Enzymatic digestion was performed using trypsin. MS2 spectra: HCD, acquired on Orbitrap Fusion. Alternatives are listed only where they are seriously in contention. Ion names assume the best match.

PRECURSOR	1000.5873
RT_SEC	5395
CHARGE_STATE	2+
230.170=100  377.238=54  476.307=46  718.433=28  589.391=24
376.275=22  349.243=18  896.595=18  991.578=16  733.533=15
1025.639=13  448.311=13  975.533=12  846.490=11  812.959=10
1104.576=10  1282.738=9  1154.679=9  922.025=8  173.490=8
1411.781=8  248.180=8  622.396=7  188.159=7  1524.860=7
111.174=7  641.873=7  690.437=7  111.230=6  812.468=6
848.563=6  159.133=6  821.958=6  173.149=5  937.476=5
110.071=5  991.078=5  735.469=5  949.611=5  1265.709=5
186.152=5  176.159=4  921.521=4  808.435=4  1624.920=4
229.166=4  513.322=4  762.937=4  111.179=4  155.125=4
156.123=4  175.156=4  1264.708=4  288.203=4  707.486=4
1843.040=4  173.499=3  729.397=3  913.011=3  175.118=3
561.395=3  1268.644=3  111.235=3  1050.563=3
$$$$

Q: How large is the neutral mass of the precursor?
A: Neutral mass: 1999.160 Da; formula: (m/z − 1.00728) × 2.

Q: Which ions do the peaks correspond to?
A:
376.28 → y1
733.53 → y2
896.60 → y3
1025.64 → y4
1154.68 → y5
1282.74 → y6
641.87 → y6 2+
1411.78 → y7
1524.86 → y8
762.94 → y8 2+
812.47 → y9 2+
377.24 → b1
476.31 → b2
589.39 → b3
718.43 → b4
846.49 → b5
975.53 → b6
1104.58 → b7
812.96 → b9 2+
1265.71 → y6-NH3
349.24 → a1
448.31 → a2
561.40 → a3
690.44 → a4
991.58 → precursor-H2O 2+
230.17 → whole tag

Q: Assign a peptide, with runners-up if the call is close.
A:
1. [TMT6plex]-FVLEQEEYK[TMT6plex]K[TMT6plex] [almost certain]

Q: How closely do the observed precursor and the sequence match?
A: We calculate m/z 1000.5872, so the error is +0.1 ppm.

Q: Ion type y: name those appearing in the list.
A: y1, y2, y3, y4, y5, y6, y7, y8 and y9.

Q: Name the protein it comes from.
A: Myosin-4 (MYH4, Q9TV62), residues 497 to 506 (shared; other genes: 33).